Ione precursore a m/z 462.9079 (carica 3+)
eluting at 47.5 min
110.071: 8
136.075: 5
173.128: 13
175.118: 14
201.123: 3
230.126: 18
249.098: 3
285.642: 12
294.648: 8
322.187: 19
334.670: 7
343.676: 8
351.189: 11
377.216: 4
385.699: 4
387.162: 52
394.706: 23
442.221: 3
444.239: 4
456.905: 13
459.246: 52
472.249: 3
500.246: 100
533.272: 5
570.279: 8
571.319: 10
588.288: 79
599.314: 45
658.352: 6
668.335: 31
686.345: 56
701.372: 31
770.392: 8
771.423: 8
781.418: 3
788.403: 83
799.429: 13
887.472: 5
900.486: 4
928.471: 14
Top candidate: RDDLVSIEHFR
Confidence: very strong
Mods: none; Calculated mass: 1385.7052 Da; Mass error: -2.4 ppm; Intensity explained: 97%; Bonds covered: 8 of 10; Measured neutral mass: 1385.702 Da; Residues whose order the peaks leave open: R1-D3
Interpreted peaks: b4 500.246; y6 788.403; y4 588.288; b6 686.345; y3 459.246; b3 387.162; b5 599.314; b6-H2O 668.335; y5 701.372; y6^2 394.706; y2 322.187; y3^2 230.126; b8 928.471; y1 175.118; b7 799.429; precursor-H2O^3 456.905; SI-CO internal 173.128; y4-H2O^2 285.642; y5^2 351.189; a5 571.319; y4^2 294.648; y4-H2O 570.279; imm H 110.071; b6^2 343.676; y6-H2O 770.392; b6-H2O^2 334.670; a6 658.352; y7 887.472; b9^2 533.272; y6-H2O^2 385.699; y7^2 444.239; SI internal 201.123; b7-H2O 781.418; a4 472.249; y3-NH3 442.221

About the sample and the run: The study's record names Yarrowia lipolytica and Rhodotorula toruloides. Recorded for this sample: strain: IFO0880; material: cells; method: label-free data-dependent acquisition, Orbitrap Fusion Lumos. Digestion enzyme: trypsin. Peptides were fragmented with HCD.